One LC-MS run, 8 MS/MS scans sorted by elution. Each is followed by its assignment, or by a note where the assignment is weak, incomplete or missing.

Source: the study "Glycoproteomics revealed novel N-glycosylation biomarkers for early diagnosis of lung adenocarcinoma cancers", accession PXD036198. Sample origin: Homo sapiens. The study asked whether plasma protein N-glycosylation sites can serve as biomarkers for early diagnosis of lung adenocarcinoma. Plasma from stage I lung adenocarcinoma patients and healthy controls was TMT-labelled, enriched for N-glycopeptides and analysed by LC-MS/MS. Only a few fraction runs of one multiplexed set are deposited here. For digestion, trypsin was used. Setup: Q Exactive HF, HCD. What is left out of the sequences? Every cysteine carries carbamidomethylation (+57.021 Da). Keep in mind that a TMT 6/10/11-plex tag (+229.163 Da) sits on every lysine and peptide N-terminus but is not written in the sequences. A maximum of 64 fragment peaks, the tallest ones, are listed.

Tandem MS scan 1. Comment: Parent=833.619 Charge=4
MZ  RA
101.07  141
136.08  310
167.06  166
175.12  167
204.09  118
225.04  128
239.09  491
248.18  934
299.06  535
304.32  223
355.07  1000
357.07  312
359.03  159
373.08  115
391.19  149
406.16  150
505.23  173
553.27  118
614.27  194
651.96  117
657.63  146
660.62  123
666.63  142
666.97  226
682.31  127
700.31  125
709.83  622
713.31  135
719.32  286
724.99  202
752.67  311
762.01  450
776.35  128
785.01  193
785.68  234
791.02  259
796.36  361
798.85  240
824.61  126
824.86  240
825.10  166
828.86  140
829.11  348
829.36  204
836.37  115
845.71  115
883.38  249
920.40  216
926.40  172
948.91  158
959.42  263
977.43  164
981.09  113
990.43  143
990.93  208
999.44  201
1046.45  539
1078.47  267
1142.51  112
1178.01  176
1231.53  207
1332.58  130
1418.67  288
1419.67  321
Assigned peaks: imm Q (101.07) | imm Y (136.08) | y1 (175.12) | b2 (505.23) | y4 (553.27) | y5 (682.31) | y6 (796.36) | precursor-H2O++++ (829.11) | precursor-NH3++++ (829.36) | y7 (959.42) | y8 (1046.45) | b20-H2O++ (1178.01) | y10 (1231.53) | y11 (1332.58)
Assignment: CDNCRRPGGEPSPEGTTGQSYNQ[+0.9840]YSQR
Confidence: 0.65
Next best: CDNCRRPGGEPSPEGTTGQSYNQYSQ[+0.9840]R, probability 0.20
The fragments leave the site open.

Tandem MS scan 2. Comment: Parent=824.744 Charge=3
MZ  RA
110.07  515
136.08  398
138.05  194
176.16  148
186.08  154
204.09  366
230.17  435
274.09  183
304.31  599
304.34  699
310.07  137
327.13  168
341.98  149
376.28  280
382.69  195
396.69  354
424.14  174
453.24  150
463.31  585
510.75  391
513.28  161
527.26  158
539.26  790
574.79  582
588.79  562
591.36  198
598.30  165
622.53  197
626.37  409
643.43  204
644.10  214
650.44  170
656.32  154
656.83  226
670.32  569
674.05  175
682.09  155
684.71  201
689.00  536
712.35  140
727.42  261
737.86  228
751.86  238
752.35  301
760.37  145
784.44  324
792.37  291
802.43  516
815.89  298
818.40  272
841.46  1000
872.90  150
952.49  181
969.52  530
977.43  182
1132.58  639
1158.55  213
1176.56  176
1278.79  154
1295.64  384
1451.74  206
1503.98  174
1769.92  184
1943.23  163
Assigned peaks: imm H (110.07) | imm Y (136.08) | intact tag (230.17) | y1 (376.28) | b5++ (396.69) | b6++ (453.24) | y2 (463.31) | b7++ (510.75) | b2 (527.26) | b8++ (539.26) | b9++ (588.79) | b3 (598.30) | y3 (626.37) | b10++ (670.32) | y4 (727.42) | b11++ (751.86) | b11++ iso1 (752.35) | y5 (784.44) | b5 (792.37) | b12++ (815.89) | precursor-H2O+++ (818.40) | y6 (841.46) | b14++ (872.90) | y7-NH3 (952.49) | y7 (969.52) | y8 (1132.58) | y9 (1295.64) | y11 (1451.74)
Assignment: CHAGHLN[+0.9840]GVYYQGGTYSK via the M+1 peak
Confidence: 0.90

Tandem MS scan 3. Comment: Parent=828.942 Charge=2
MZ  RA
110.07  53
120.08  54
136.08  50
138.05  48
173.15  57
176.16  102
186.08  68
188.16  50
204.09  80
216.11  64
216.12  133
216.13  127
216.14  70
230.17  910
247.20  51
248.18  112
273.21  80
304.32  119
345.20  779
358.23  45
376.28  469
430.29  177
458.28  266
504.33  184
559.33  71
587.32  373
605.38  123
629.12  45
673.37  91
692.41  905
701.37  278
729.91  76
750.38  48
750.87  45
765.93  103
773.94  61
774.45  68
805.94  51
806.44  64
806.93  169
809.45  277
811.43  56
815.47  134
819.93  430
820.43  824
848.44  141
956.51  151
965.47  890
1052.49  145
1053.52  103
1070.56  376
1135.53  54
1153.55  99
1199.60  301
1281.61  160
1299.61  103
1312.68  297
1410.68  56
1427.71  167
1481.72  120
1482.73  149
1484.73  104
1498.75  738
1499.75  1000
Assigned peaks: imm F (120.08) | intact tag (230.17) | b1 (345.20) | y1 (376.28) | a2 (430.29) | b2 (458.28) | y2 (504.33) | a3 (559.33) | b3 (587.32) | y3 (605.38) | a4 (673.37) | y4 (692.41) | b4 (701.37) | b5 (848.44)
Assignment: DIENFN[+0.9840]STQK via the M+2 peak
Confidence: 0.85

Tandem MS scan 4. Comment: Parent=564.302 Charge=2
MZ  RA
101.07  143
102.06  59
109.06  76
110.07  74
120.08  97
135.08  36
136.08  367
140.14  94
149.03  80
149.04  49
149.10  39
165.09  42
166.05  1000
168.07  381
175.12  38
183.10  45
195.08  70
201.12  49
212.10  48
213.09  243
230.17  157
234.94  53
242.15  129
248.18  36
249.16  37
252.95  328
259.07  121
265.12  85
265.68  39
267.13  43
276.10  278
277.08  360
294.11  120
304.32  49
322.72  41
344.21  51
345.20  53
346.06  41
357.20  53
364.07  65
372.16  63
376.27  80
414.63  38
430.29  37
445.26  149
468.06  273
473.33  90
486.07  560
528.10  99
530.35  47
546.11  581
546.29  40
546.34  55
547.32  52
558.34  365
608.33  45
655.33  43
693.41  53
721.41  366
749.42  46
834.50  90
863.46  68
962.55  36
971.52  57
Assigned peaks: imm Q (101.07) | y1-CH4SO (102.06) | imm Y (136.08) | y1 (166.05) | intact tag (230.17) | y2-H2O (276.10) | y2-NH3 (277.08) | y2 (294.11) | b1 (344.21) | b2 (445.26) | a3 (530.35) | b3 (558.34) | a4 (693.41) | b4 (721.41) | b5 (834.50) | b6 (962.55)
Assignment: NTLYLQM[+15.9949]
Confidence: 0.99

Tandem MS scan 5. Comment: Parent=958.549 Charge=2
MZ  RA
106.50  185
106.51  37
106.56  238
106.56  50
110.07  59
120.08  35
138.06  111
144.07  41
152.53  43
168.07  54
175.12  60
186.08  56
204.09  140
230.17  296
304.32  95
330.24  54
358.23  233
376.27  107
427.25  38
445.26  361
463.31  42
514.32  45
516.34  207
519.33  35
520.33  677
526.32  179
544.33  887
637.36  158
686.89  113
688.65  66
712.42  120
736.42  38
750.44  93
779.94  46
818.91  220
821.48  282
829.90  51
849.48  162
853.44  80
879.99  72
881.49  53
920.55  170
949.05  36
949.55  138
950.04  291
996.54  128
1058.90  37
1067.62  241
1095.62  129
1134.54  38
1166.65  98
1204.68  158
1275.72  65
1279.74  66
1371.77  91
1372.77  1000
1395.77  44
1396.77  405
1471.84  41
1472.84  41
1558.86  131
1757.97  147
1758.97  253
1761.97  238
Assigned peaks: imm H (110.07) | imm F (120.08) | intact tag (230.17) | a1 (330.24) | b1 (358.23) | y1 (376.27) | b2-H2O (427.25) | b2 (445.26) | y2 (463.31) | a3 (516.34) | y3 (520.33) | b3-H2O (526.32) | b3 (544.33) | y10++ (637.36) | b5 (712.42) | a6 (821.48) | b6 (849.48) | b7 (996.54) | a8 (1067.62) | b8 (1095.62) | b9 (1166.65) | b10 (1279.74)
Assignment: QSVPAHFVALN[+0.9840]GSK via the M+2 peak
Confidence: 0.90

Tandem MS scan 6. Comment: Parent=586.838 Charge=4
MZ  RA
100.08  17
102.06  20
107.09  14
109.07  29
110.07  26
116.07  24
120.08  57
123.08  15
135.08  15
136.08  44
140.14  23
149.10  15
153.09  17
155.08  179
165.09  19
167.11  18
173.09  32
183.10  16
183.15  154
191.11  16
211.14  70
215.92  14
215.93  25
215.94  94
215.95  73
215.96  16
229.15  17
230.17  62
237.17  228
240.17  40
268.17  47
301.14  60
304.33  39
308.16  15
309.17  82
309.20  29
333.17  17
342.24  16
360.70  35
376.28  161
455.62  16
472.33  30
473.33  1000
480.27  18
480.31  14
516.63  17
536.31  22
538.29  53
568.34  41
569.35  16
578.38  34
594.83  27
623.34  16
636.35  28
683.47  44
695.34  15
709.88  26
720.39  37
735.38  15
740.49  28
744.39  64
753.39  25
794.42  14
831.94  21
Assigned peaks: imm E (102.06) | imm H (110.07) | int GP (155.08) | int PL-CO (183.15) | int PL (211.14) | intact tag (230.17) | y2++ (237.17) | int GPL (268.17) | y4++ (342.24) | y1 (376.28) | y2 (473.33) | b6++ (480.27) | b2 (480.31) | y4 (683.47) | y5 (740.49)
Assignment: LHINHN[+0.9840]NLTESVGPLPK via the M+2 peak
Confidence: 0.15
Next best: LHIN[+0.9840]HNNLTESVGPLPK via the M+2 peak, probability 0.15

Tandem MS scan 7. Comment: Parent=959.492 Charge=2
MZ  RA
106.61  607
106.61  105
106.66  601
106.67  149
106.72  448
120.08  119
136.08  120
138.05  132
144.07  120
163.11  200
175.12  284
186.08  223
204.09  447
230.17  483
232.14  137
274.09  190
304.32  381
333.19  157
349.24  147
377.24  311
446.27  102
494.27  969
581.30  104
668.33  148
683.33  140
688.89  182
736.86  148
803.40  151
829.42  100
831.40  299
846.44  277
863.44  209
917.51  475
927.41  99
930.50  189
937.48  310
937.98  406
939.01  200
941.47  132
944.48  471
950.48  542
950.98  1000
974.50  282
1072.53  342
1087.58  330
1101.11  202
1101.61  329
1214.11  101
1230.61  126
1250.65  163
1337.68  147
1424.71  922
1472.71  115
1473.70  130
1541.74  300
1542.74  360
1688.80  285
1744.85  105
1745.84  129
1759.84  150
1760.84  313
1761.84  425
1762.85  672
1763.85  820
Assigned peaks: imm F (120.08) | imm Y (136.08) | y1 (175.12) | intact tag (230.17) | y2 (232.14) | y3 (333.19) | a1 (349.24) | b1 (377.24) | y4 (446.27) | y8 (846.44) | y9 (974.50) | y10 (1087.58) | y11 (1250.65) | y12 (1337.68) | y13 (1424.71)
Assignment: FN[+0.9840]SSYLQGTNQITGR via the M+2 peak
Confidence: 0.85

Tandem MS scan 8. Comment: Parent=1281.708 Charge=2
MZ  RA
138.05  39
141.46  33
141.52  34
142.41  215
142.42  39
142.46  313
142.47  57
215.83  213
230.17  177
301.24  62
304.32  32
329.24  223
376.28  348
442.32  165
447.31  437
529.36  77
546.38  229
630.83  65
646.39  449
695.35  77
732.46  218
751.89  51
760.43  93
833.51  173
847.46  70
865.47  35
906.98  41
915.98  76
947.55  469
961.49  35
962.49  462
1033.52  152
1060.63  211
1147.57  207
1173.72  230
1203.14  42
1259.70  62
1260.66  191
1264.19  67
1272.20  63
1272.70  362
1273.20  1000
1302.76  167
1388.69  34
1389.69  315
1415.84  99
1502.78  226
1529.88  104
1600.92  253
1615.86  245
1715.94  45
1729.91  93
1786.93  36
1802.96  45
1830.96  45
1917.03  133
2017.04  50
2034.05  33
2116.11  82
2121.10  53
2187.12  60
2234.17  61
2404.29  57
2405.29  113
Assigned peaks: intact tag (230.17) | a1 (301.24) | b1 (329.24) | y1 (376.28) | b2 (442.32) | y2 (447.31) | b3 (529.36) | y3 (546.38) | y4 (732.46) | y5 (833.51) | y6 (947.55) | y7 (1060.63) | y8 (1173.72) | y9 (1302.76) | y10 (1415.84) | y11 (1529.88) | y12 (1600.92) | y13 (1715.94) | y15 (1917.03)
Assignment: VLSN[+0.9840]NSDANLELINTWVAK via the M+2 peak
Confidence: 0.55
Next best: VLSNN[+0.9840]SDANLELINTWVAK via the M+2 peak, probability 0.20; VLSNNSDANLELINTWVAK via the M+3 peak, probability 0.10
The extra dalton could be deamidation or an isotope peak.